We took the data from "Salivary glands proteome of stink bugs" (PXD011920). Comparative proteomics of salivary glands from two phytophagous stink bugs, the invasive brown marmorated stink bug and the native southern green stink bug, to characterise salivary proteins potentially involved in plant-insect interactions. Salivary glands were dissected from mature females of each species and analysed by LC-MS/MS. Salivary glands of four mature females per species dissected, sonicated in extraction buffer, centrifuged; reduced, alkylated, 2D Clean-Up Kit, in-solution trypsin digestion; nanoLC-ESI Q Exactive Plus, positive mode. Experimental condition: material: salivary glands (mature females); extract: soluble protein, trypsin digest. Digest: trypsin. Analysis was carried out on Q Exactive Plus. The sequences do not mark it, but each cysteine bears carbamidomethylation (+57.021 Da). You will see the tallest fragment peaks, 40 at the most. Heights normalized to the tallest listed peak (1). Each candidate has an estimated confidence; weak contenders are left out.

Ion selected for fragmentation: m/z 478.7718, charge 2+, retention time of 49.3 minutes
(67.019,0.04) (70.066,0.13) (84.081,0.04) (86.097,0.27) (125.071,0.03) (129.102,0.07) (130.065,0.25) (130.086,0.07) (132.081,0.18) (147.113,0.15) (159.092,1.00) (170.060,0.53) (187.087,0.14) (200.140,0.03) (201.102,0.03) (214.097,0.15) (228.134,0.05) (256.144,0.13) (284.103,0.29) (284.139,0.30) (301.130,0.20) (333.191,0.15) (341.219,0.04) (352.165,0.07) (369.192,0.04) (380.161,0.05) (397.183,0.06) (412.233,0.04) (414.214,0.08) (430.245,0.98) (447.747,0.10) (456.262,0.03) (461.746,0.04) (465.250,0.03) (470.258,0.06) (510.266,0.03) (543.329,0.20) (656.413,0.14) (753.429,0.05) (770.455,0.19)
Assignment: WNLLPWK [99%]
Mods: none; Formula: C49H69N11O9; Monoisotopic mass: 955.5280 Da; Error: +1.1 ppm; Explained intensity: 74%; Backbone bonds with an ion: 6 of 6; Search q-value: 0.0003; Stretches of unproven order: none
Annotation:
- 70.066: P immonium
- 84.081: K-NH3 immonium
- 86.097: L/I immonium
- 129.102: y1-H2O
- 130.086: y1-NH3
- 147.113: y1
- 159.092: W immonium
- 200.140: internal-NL-CO
- 228.134: internal-NL
- 256.144: internal-PW-CO
- 284.103: b2-NH3
- 284.139: internal-PW
- 301.130: b2
- 333.191: y2
- 341.219: internal-NLL
- 397.183: b3-NH3
- 412.233: y3-H2O
- 414.214: b3
- 430.245: y3
- 470.258: prec-NH3++
- 510.266: b4-NH3
- 543.329: y4
- 656.413: y5
- 753.429: y6-NH3
- 770.455: y6